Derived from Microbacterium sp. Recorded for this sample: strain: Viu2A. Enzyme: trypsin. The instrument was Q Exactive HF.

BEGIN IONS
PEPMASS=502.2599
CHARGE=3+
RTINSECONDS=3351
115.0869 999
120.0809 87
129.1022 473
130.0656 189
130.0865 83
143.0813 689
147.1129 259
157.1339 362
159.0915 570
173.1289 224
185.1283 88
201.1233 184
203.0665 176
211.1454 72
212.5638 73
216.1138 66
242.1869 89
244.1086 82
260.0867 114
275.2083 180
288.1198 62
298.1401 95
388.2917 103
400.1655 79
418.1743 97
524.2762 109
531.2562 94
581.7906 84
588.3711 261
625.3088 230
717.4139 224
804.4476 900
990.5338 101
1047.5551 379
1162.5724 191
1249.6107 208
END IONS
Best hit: AAIEEAFTLTADPR (confidence 60%)
Ion assignments:
- y11, 1249.61
- y11(2+), 625.31
- b2, 143.08
- b10, 1047.56
- a2, 115.09
- TAD internal, 288.12
- immonium F, 120.08